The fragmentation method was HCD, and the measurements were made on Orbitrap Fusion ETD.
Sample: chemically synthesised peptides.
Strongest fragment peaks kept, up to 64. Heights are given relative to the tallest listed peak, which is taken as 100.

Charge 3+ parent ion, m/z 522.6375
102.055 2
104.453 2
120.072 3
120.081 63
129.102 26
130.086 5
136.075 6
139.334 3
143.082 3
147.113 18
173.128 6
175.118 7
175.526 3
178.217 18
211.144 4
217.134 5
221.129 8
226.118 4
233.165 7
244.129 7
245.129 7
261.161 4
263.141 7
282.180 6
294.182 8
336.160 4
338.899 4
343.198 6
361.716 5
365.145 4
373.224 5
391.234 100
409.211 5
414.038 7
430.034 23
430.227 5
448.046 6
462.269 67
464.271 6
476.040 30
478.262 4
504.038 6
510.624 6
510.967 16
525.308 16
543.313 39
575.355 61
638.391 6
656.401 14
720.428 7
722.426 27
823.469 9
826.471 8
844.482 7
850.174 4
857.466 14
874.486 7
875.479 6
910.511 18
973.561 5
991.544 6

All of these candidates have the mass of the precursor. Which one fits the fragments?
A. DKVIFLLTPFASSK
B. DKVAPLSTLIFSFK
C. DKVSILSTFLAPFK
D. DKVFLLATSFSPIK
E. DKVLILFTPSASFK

Candidate C, DKVSILSTFLAPFK.

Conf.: 0.99
Peak labels:
120.081	Imm-F
129.102	y1-H2O
130.086	y1-NH3
147.113	y1
217.134	int PF-CO
226.118	b2-H2O
233.165	int FL-CO
244.129	b2
245.129	int PF
261.161	int FL
282.180	int LAP
294.182	y2
336.160	int STF
343.198	b3
361.716	y6^2
373.224	y3-H2O
391.234	y3
430.227	b4
462.269	y4
525.308	b5-H2O
543.313	b5
575.355	y5
638.391	b6-H2O
656.401	b6
722.426	y6
823.469	y7
826.471	b8-H2O
844.482	b8
910.511	y8
991.544	b9